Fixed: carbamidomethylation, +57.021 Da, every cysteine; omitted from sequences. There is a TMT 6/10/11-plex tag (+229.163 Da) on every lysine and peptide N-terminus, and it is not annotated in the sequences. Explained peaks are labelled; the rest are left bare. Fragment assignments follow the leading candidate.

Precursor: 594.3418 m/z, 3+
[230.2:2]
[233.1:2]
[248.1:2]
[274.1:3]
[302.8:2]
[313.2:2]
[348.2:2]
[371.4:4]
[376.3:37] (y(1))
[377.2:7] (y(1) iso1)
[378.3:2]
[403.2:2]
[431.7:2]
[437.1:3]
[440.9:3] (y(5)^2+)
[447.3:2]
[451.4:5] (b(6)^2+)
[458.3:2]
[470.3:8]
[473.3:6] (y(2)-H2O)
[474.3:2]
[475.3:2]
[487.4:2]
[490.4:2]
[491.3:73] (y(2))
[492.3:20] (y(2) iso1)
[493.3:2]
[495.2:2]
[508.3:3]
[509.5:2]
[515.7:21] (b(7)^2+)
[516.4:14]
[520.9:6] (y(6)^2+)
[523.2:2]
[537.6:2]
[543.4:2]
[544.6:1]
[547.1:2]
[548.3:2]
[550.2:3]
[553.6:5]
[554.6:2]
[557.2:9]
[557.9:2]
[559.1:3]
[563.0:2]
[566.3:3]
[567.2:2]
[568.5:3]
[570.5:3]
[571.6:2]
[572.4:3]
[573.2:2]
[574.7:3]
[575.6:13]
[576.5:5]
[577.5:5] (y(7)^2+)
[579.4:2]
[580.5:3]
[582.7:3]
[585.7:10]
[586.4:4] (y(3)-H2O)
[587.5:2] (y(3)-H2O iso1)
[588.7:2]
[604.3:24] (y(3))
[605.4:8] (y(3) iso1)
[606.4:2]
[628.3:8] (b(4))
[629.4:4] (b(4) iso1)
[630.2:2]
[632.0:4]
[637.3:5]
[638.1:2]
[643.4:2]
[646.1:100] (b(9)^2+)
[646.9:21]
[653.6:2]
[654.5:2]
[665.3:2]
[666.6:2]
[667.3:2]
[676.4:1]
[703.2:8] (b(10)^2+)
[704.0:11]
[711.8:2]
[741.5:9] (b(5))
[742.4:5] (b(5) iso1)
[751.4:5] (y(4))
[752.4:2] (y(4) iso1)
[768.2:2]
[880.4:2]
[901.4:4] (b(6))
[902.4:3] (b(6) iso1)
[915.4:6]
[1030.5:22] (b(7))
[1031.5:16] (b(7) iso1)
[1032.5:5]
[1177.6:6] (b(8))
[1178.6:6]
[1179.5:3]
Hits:
1. DGIILCEFIN[Deamidated]K: secure, 99%
Modified residues: deamidation on N10 | Formula: C75[13C]8H135N15[15N]2O23S | Precursor mass error: +10.6 ppm | Matched intensity: 63% | Protein match: Calponin-1 (CNN1, P51911) | Taxon: Homo sapiens | Measured neutral mass: 1780.004 Da | Order not fixed by the main ion series: D1-I4

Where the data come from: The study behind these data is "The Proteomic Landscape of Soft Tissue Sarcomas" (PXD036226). The sample derives from Homo sapiens. The digestion used trypsin. Measured on Orbitrap Fusion Lumos (CID). The fragment scans are low resolution (about ±0.5 m/z).